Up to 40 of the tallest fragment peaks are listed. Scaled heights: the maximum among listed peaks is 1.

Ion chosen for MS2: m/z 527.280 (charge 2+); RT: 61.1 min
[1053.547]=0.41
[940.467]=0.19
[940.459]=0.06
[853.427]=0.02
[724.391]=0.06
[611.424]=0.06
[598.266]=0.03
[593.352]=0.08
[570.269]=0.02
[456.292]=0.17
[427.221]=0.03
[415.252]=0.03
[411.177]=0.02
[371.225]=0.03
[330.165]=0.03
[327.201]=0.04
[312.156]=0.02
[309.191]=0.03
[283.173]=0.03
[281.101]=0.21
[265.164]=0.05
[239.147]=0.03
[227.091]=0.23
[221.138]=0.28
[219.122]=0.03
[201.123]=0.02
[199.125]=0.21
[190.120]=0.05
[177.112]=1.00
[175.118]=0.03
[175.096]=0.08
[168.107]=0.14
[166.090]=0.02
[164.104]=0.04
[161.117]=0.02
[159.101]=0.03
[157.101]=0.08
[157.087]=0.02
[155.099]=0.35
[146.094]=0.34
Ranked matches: {"ISEMHPALR": "strong, 90%"}
Modified residues: none
Elemental formula: C45H76N14O13S
Cleavages seen: 6 of 8
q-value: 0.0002
Order taken from the database: P6-L8
Peak annotations: y1 (175.12), b2 (201.12), b3-H2O (312.16), b3 (330.17), y7++ (427.22), y4 (456.29), a5 (570.27), y5 (593.35), b5 (598.27), y6 (724.39), y7 (853.43), y8 (940.47), precursor (1053.55)

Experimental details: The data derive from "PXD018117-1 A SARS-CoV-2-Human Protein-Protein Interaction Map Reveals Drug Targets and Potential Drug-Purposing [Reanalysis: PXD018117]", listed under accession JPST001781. Cleavage enzyme: trypsin. These spectra were measured on Q Exactive Plus.